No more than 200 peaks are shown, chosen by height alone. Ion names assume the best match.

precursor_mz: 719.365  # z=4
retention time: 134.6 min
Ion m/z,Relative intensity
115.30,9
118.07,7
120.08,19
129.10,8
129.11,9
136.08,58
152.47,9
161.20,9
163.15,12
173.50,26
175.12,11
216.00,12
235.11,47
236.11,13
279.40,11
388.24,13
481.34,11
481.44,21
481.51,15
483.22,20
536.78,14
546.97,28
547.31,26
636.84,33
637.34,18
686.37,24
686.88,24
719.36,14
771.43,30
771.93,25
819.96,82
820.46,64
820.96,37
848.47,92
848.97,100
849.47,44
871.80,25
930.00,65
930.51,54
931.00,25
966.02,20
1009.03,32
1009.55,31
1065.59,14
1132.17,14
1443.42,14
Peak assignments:
y1+	175.12
y3+	388.24
y10++	536.78
y12++	636.84
y13++	686.37
y15++	771.43
y16++	819.96
y16+++	546.97
y17++	848.47
y18++	930.00
y20++	1009.03
y21++	1065.59
a2+	235.11
Imm-F	120.08
Imm-R	129.11
Imm-Y	136.08
a2+ iso1	236.11
y16+++ iso1	547.31
y12++ iso1	637.34
y13++ iso1	686.88
y15++ iso1	771.93
y16++ iso1	820.46
y16++ iso2	820.96
y17++ iso1	848.97
y17++ iso2	849.47
y18++ iso1	930.51
y18++ iso2	931.00
First choice: DFPGAAGEISAYGPGLVSIAVVQDGDGRR, probability 90%
Chemical formula: C125H196N36O42
Calculated mass: 2873.4308 Da
Intensity explained: 78%
Cleavages seen: 11 of 28
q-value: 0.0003
Protein's organism: Homo sapiens
Observed mass: 2873.431 Da

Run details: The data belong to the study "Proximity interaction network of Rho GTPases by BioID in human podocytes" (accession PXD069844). Organism of origin: Homo sapiens. Recorded for this sample: material: immortalized podocytes, streptavidin pulldown; treatment: BioID bait Rac1; genotype: wild type. The digestion used trypsin. The mass spectrometer was Orbitrap Fusion.